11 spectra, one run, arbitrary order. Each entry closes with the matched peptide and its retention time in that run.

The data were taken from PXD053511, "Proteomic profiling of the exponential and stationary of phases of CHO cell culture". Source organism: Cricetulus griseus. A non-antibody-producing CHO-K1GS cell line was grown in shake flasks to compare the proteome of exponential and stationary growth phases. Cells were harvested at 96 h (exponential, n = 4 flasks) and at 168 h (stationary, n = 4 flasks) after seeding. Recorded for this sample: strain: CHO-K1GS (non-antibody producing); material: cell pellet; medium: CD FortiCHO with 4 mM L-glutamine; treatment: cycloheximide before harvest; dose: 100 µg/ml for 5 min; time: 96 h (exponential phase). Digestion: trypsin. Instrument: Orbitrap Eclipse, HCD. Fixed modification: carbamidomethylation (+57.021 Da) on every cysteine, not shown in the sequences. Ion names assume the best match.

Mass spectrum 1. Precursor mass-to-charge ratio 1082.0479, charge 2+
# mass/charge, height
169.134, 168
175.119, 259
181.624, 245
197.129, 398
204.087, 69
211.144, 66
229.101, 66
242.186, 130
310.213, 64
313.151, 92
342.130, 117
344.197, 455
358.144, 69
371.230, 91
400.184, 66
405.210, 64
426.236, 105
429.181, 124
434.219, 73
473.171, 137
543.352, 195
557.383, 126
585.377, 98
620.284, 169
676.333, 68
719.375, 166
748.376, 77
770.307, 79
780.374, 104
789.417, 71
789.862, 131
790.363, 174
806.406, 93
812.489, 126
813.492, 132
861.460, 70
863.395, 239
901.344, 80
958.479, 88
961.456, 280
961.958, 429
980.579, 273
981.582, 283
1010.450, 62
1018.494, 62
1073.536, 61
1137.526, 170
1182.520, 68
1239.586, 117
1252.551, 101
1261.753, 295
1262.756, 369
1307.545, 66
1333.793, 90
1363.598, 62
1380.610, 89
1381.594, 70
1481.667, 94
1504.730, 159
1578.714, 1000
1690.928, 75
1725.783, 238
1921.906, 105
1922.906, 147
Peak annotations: {"175.119": "y(1)", "405.210": "y(3)", "780.374": "y(6)", "1137.526": "y(9)", "1252.551": "y(10)", "1380.610": "y(11)", "1481.667": "y(12)", "1578.714": "y(13)", "789.862": "y(13)²⁺", "1725.783": "y(14)", "863.395": "y(14)²⁺", "1921.906": "y(16)", "961.456": "y(16)²⁺", "242.186": "b(2)", "585.377": "b(5)", "1363.598": "y(11)-NH3", "557.383": "a(5)", "1073.536": "parent-NH3²⁺", "310.213": "int LPV", "344.197": "int PVF", "790.363": "y(13)²⁺ 13C", "961.958": "y(16)²⁺ 13C", "1922.906": "y(16) 13C"}
Peptide matches:
1. KLPVFPTQDEEVMMLTER (secure, 99%)
RT (min): 82.5

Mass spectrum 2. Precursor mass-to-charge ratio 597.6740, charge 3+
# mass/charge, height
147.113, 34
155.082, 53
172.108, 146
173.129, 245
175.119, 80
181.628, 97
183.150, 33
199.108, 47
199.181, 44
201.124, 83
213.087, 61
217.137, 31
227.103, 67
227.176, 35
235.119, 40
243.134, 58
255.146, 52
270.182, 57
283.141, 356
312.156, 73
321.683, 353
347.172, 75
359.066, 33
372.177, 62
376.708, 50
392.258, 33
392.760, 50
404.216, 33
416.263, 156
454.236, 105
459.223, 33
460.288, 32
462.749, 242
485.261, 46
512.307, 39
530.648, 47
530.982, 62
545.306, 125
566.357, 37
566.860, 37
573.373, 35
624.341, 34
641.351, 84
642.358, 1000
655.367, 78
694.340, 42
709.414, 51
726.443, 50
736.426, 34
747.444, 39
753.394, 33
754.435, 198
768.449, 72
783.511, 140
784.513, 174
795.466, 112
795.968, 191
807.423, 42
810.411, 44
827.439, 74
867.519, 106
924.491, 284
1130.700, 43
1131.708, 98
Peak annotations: {"175.119": "y(1)", "416.263": "y(4)", "545.306": "y(5)", "642.358": "y(6)", "321.683": "y(6)²⁺", "827.439": "y(8)", "924.491": "y(9)", "462.749": "y(9)²⁺", "270.182": "b(3)", "512.307": "b(5)", "641.351": "b(6)", "754.435": "b(7)", "867.519": "b(8)", "624.341": "y(6)-H2O", "753.394": "y(7)-NH3", "376.708": "y(7)-H2O²⁺", "810.411": "y(8)-NH3", "454.236": "y(9)-NH3²⁺", "736.426": "b(7)-H2O", "726.443": "a(7)", "155.082": "int PG", "199.108": "int PE-CO", "199.181": "int LL-CO", "227.103": "int PE", "227.176": "int LL", "243.134": "int LE", "283.141": "int PGQ", "372.177": "int LEE", "485.261": "int LLEE"}
Peptide matches:
1. VGLLEELLPGQPEAVAR (secure, 99%)
RT (min): 97.6

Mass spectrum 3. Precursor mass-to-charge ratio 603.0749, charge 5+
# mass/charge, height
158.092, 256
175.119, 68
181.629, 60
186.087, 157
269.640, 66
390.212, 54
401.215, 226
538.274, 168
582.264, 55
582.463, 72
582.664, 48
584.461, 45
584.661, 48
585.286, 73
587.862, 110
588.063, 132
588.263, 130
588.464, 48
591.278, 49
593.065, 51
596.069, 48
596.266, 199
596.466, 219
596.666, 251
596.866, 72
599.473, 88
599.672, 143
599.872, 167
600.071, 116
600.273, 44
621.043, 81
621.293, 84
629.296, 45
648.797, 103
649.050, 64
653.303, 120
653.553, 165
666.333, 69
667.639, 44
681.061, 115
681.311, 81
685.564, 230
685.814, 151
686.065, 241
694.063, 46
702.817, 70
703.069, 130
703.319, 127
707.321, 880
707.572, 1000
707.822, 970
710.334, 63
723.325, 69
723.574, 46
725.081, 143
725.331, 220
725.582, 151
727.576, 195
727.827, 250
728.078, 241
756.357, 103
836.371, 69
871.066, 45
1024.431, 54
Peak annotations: {"175.119": "y(1)", "401.215": "y(3)", "538.274": "y(4)", "269.640": "y(4)²⁺", "666.333": "y(5)", "390.212": "y(6)²⁺", "591.278": "y(10)²⁺", "648.797": "y(11)²⁺", "756.357": "y(13)²⁺", "836.371": "y(14)²⁺", "629.296": "y(16)³⁺", "667.639": "y(17)³⁺", "710.334": "y(18)³⁺", "186.087": "b(2)", "158.092": "a(2)", "599.473": "parent-H2O⁵⁺", "599.672": "parent-NH3⁵⁺", "599.872": "parent-NH3⁵⁺ 13C", "600.071": "parent-NH3⁵⁺ 13C2", "600.273": "parent-NH3⁵⁺ 13C3"}
Peptide matches:
1. NASEESQHKDTLCSKDDASELQHPER (secure, 99%)
RT (min): 21.7

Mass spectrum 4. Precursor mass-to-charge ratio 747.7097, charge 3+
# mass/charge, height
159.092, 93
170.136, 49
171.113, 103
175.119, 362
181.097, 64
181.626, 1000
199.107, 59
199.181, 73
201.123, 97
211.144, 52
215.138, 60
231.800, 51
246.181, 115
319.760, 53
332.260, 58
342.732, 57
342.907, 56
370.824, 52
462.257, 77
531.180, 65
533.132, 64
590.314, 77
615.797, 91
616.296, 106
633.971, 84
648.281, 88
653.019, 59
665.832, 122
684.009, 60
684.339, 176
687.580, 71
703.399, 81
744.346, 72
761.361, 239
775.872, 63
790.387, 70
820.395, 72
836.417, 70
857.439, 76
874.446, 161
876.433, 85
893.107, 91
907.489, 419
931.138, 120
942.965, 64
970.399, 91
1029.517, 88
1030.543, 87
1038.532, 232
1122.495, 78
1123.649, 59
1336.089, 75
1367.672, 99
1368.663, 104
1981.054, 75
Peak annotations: {"246.181": "y(2)", "462.257": "y(4)", "590.314": "y(5)", "703.399": "y(6)", "907.489": "y(8)", "1038.532": "y(9)", "1367.672": "y(12)", "684.339": "y(12)²⁺", "648.281": "b(5)", "761.361": "b(6)", "874.446": "b(7)", "159.092": "W immonium", "1368.663": "y(12) 13C"}
Peptide matches:
1. QEFGWLLPTMMGFLQTDVK (secure, 99%)
RT (min): 123.3

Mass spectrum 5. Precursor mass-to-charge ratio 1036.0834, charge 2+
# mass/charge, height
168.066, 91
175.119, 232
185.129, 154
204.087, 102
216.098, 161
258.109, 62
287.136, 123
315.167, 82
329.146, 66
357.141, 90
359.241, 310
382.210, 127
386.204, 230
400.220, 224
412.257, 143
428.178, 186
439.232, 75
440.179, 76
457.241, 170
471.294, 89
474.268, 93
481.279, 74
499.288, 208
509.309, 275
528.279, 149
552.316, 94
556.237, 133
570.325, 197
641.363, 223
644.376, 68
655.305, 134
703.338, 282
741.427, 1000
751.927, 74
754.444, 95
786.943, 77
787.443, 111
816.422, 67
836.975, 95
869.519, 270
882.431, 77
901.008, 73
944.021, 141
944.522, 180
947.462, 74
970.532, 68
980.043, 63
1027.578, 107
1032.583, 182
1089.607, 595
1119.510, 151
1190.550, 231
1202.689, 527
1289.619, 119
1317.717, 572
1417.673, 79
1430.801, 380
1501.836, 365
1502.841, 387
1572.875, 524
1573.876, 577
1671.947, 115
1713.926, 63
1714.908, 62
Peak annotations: {"175.119": "y(1)", "359.241": "y(3)", "474.268": "y(4)", "644.376": "y(6)", "741.427": "y(7)", "869.519": "y(8)", "1032.583": "y(9)", "1089.607": "y(10)", "1202.689": "y(11)", "1317.717": "y(12)", "1430.801": "y(13)", "1501.836": "y(14)", "1572.875": "y(15)", "786.943": "y(15)²⁺", "1671.947": "y(16)", "944.021": "y(18)²⁺", "185.129": "b(2)", "400.220": "b(4)", "499.288": "b(5)", "570.325": "b(6)", "641.363": "b(7)", "754.444": "b(8)", "457.241": "y(4)-NH3", "970.532": "y(19)-H2O²⁺", "382.210": "b(4)-H2O", "481.279": "b(5)-H2O", "552.316": "b(6)-H2O", "471.294": "a(5)", "1027.578": "parent-NH3²⁺", "216.098": "int SQ", "287.136": "int ASQ", "315.167": "int SQV", "386.204": "int ASQV", "787.443": "y(15)²⁺ 13C", "944.522": "y(18)²⁺ 13C", "1502.841": "y(14) 13C", "1573.876": "y(15) 13C"}
Peptide matches:
1. IASQVAALDLGYKPGIDAIR (secure, 99%)
RT (min): 74.3

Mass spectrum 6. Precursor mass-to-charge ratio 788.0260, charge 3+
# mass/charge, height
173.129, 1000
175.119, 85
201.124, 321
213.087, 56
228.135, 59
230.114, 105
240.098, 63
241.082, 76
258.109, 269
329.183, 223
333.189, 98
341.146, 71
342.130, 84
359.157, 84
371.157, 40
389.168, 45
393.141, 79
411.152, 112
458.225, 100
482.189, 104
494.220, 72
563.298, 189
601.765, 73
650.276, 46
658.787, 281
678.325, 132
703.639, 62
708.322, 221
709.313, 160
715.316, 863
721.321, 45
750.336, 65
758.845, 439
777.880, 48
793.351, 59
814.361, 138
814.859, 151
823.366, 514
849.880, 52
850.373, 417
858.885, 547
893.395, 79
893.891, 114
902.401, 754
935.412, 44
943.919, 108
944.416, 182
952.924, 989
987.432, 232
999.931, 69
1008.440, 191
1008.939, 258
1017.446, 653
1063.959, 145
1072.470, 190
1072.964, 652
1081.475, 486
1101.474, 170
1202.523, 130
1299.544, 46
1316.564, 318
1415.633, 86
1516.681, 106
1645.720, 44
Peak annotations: {"175.119": "y(1)", "333.189": "y(3)", "563.298": "y(5)", "678.325": "y(6)", "793.351": "y(7)", "850.373": "y(8)", "987.432": "y(9)", "494.220": "y(9)²⁺", "1101.474": "y(10)", "1202.523": "y(11)", "601.765": "y(11)²⁺", "1316.564": "y(12)", "658.787": "y(12)²⁺", "1415.633": "y(13)", "708.322": "y(13)²⁺", "1516.681": "y(14)", "758.845": "y(14)²⁺", "1645.720": "y(15)", "823.366": "y(15)²⁺", "858.885": "y(16)²⁺", "902.401": "y(17)²⁺", "952.924": "y(18)²⁺", "1017.446": "y(19)²⁺", "1081.475": "y(20)²⁺", "721.321": "y(20)³⁺", "201.124": "b(2)", "329.183": "b(3)", "458.225": "b(4)", "1299.544": "y(12)-NH3", "650.276": "y(12)-NH3²⁺", "750.336": "y(14)-NH3²⁺", "814.361": "y(15)-H2O²⁺", "814.859": "y(15)-NH3²⁺", "849.880": "y(16)-H2O²⁺", "893.395": "y(17)-H2O²⁺", "893.891": "y(17)-NH3²⁺", "943.919": "y(18)-H2O²⁺", "944.416": "y(18)-NH3²⁺", "1008.440": "y(19)-H2O²⁺", "1008.939": "y(19)-NH3²⁺", "1072.470": "y(20)-H2O²⁺", "1072.964": "y(20)-NH3²⁺", "173.129": "a(2)", "228.135": "int VQ", "230.114": "int QE-CO", "240.098": "int QE-H2O", "258.109": "int QE", "341.146": "int QET-H2O", "359.157": "int QET", "389.168": "int ETSA"}
Peptide matches:
1. TVQETSAETVNTNHGDDMVSAR (secure, 99%)
RT (min): 34.5

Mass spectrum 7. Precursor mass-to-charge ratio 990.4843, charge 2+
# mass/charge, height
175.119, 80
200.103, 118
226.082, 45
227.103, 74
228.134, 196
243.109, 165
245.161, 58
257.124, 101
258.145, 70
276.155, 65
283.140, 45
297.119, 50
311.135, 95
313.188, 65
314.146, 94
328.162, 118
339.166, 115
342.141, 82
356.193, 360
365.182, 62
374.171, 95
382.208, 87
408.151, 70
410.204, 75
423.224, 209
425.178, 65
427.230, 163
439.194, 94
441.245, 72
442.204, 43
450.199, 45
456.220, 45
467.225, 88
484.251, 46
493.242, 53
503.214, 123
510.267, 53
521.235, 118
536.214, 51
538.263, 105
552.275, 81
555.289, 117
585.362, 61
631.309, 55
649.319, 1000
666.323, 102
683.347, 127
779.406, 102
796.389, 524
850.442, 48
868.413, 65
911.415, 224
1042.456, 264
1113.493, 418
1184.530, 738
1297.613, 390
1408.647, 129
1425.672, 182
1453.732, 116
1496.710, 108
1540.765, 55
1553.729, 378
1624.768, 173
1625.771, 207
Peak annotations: {"276.155": "y(2)", "423.224": "y(3)", "649.319": "y(5)", "796.389": "y(6)", "911.415": "y(7)", "1042.456": "y(8)", "1113.493": "y(9)", "1184.530": "y(10)", "1297.613": "y(11)", "1425.672": "y(12)", "1496.710": "y(13)", "1553.729": "y(14)", "1624.768": "y(15)", "228.134": "b(2)", "356.193": "b(3)", "427.230": "b(4)", "484.251": "b(5)", "555.289": "b(6)", "683.347": "b(7)", "258.145": "y(2)-H2O", "631.309": "y(5)-H2O", "1408.647": "y(12)-NH3", "339.166": "b(3)-NH3", "410.204": "b(4)-NH3", "467.225": "b(5)-NH3", "538.263": "b(6)-NH3", "666.323": "b(7)-NH3", "779.406": "b(8)-NH3", "850.442": "b(9)-NH3", "200.103": "int QA", "227.103": "int PE", "243.109": "int NQ", "257.124": "int QAG", "313.188": "int AQI", "314.146": "int NQA", "328.162": "int QAGA", "374.171": "int FPE", "503.214": "int PEFE", "1625.771": "y(15) 13C"}
Peptide matches:
1. LNQAGAQIAAMDFPEFEK (secure, 99%)
RT (min): 84.5

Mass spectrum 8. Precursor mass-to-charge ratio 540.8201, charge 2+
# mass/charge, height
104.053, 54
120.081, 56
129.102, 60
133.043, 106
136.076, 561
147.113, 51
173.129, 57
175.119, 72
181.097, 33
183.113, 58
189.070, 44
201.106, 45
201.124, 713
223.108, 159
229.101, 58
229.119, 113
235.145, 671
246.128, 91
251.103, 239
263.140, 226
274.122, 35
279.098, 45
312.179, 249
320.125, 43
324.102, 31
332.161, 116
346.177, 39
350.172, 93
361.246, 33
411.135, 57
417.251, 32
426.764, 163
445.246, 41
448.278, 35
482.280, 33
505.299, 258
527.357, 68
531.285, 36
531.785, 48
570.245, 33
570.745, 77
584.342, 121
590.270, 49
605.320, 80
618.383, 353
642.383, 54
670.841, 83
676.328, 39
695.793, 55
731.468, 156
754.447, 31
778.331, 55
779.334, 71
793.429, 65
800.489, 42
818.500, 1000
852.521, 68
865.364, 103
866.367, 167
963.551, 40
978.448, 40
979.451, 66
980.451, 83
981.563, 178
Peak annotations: {"147.113": "y(1)", "361.246": "y(3)", "448.278": "y(4)", "505.299": "y(5)", "618.383": "y(6)", "731.468": "y(7)", "818.500": "y(8)", "981.563": "y(9)", "263.140": "b(2)", "350.172": "b(3)", "129.102": "y(1)-H2O", "800.489": "y(8)-H2O", "963.551": "y(9)-H2O", "482.280": "y(9)-H2O²⁺", "332.161": "b(3)-H2O", "445.246": "b(4)-H2O", "235.145": "a(2)", "173.129": "int SI-CO", "183.113": "int SI-H2O", "201.124": "int SI", "223.108": "int YS-CO", "251.103": "int YS", "136.076": "Y immonium"}
Peptide matches:
1. VYSILGSTLK (secure, 99%)
Further peaks fit a co-eluting peptide: DLSYCLSGMYDHR [z=3] - y(1) 175.119, b(2) 229.119, y(2) 312.179, y(4) 590.270, y(6) 778.331, y(7) 865.364, y(8) 978.448
RT (min): 63.8

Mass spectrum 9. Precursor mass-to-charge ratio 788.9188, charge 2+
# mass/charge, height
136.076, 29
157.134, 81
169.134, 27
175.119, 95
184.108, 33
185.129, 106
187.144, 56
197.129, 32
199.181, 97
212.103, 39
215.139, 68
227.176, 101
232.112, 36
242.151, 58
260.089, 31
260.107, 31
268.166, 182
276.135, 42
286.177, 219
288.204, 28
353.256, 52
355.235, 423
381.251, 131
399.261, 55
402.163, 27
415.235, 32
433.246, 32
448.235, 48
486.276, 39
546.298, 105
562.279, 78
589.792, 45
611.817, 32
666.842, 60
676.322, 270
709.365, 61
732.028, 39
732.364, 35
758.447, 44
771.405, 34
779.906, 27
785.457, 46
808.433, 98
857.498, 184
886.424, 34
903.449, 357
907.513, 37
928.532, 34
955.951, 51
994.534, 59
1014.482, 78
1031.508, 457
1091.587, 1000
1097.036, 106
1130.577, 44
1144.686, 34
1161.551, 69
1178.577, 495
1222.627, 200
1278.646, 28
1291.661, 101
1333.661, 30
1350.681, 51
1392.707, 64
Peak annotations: {"175.119": "y(1)", "288.204": "y(2)", "448.235": "y(3)", "562.279": "y(4)", "676.322": "y(5)", "903.449": "y(7)", "1031.508": "y(8)", "1178.577": "y(9)", "589.792": "y(9)²⁺", "1291.661": "y(10)", "1392.707": "y(11)", "185.129": "b(2)", "286.177": "b(3)", "399.261": "b(4)", "886.424": "y(7)-NH3", "1014.482": "y(8)-NH3", "1161.551": "y(9)-NH3", "268.166": "b(3)-H2O", "381.251": "b(4)-H2O", "771.405": "b(7)-NH3", "157.134": "a(2)", "779.906": "parent-H2O²⁺", "187.144": "int LT-CO", "197.129": "int LT-H2O", "215.139": "int LT", "276.135": "int FQ"}
Peptide matches:
1. ALTLFQNINNCLR (secure, 99%)
Further peaks fit a co-eluting peptide: LLQMPSVVNYSGLR [z=2] - b(2) 227.176, b(3) 355.235, b(4) 486.276, y(6) 709.365, y(7) 808.433, y(9) 994.534, y(10) 1091.587, y(11) 1222.627, y(12) 1350.681
RT (min): 82.6

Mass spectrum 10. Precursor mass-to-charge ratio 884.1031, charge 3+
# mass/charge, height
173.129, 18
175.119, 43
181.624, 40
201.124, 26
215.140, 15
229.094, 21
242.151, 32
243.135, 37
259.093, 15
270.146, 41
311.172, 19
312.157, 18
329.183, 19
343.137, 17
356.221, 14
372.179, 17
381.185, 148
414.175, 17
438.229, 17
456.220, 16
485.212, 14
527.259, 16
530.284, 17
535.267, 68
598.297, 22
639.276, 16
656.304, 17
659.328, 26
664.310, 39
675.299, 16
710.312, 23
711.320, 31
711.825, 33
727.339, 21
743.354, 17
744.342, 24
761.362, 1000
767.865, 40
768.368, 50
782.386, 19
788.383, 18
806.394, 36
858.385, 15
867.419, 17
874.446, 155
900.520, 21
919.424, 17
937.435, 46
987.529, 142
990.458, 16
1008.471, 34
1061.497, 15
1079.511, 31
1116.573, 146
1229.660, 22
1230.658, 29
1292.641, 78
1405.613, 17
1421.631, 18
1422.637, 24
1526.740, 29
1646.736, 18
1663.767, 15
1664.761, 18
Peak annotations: {"175.119": "y(1)", "535.267": "y(4)", "664.310": "y(5)", "761.362": "y(6)", "381.185": "y(6)²⁺", "874.446": "y(7)", "987.529": "y(8)", "1116.573": "y(9)", "1229.660": "y(10)", "201.124": "b(2)", "530.284": "b(5)", "659.328": "b(6)", "806.394": "b(7)", "937.435": "b(8)", "1008.471": "b(9)", "1079.511": "b(10)", "1421.631": "b(13)", "1663.767": "b(15)", "743.354": "y(6)-H2O", "744.342": "y(6)-NH3", "372.179": "y(6)-H2O²⁺", "270.146": "b(3)-H2O", "788.383": "b(7)-H2O", "919.424": "b(8)-H2O", "990.458": "b(9)-H2O", "1061.497": "b(10)-H2O", "1646.736": "b(15)-NH3", "173.129": "a(2)", "215.140": "int LE-CO", "229.094": "int NN", "243.135": "int LE", "259.093": "int EE", "343.137": "int NNN", "356.221": "int LEL", "414.175": "int ANNN", "456.220": "int NNNL", "1230.658": "y(10) 13C", "1422.637": "b(13) 13C", "1664.761": "b(15) 13C"}
Peptide matches:
1. LSSLEEFMAANNNLELIPESLCR (secure, 99%)
RT (min): 113.5

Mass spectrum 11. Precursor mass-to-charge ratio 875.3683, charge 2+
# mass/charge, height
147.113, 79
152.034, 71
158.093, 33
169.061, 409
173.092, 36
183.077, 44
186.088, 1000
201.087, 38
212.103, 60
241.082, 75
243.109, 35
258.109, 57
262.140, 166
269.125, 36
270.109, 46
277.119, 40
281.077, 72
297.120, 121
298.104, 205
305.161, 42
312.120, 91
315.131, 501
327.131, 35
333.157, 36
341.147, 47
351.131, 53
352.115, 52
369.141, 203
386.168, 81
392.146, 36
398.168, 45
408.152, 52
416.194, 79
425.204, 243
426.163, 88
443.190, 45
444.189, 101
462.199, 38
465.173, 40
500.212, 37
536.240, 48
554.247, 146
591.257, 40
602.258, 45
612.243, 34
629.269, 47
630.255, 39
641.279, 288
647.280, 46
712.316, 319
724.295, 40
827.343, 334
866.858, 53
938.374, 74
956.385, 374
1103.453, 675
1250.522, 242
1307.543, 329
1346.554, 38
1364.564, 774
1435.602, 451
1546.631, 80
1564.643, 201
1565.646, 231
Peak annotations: {"147.113": "y(1)", "262.140": "y(2)", "425.204": "y(3)", "554.247": "y(4)", "641.279": "y(5)", "712.316": "y(6)", "827.343": "y(7)", "956.385": "y(8)", "1103.453": "y(9)", "1250.522": "y(10)", "1307.543": "y(11)", "1364.564": "y(12)", "1435.602": "y(13)", "1564.643": "y(14)", "186.088": "b(2)", "315.131": "b(3)", "386.168": "b(4)", "443.190": "b(5)", "500.212": "b(6)", "647.280": "b(7)", "536.240": "y(4)-H2O", "938.374": "y(8)-H2O", "1346.554": "y(12)-H2O", "1546.631": "y(14)-H2O", "169.061": "b(2)-NH3", "297.120": "b(3)-H2O", "298.104": "b(3)-NH3", "369.141": "b(4)-NH3", "426.163": "b(5)-NH3", "629.269": "b(7)-H2O", "630.255": "b(7)-NH3", "158.093": "a(2)", "866.858": "parent-NH3²⁺", "173.092": "int EA-CO", "183.077": "int EA-H2O", "201.087": "int EA", "258.109": "int QE", "277.119": "int FE", "333.157": "int AGGF", "392.146": "int FED", "1565.646": "y(14) 13C"}
Peptide matches:
1. GQEAGGFFEDASEYDK (secure, 99%)
RT (min): 64.3